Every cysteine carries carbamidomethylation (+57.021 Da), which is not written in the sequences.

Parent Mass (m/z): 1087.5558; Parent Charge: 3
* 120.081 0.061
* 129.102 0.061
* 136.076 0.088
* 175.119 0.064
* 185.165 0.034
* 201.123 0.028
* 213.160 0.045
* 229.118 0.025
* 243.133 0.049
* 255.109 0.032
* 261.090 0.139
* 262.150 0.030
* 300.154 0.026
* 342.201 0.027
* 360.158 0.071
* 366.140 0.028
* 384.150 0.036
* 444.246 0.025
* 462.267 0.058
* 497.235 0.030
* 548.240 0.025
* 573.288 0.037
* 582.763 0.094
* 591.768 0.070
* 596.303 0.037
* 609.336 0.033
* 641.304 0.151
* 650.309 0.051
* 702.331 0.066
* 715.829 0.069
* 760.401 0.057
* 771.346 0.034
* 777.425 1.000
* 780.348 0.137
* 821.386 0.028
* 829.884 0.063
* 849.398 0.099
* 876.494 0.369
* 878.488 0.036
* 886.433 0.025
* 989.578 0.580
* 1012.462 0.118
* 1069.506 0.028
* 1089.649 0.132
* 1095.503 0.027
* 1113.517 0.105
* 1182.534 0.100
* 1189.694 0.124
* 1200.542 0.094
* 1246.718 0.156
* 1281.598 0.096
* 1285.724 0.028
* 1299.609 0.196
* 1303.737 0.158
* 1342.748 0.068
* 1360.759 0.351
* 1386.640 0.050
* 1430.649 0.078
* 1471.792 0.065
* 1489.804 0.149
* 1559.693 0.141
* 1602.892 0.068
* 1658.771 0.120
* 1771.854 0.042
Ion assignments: no assignments
Ranking: unknown

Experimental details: Conditions of this sample: organism: Metallosphaera javensis; material: whole cells; treatment: none (host monoculture). The protease here was trypsin. Spectra from Orbitrap Exploris 480, fragmentation method HCD.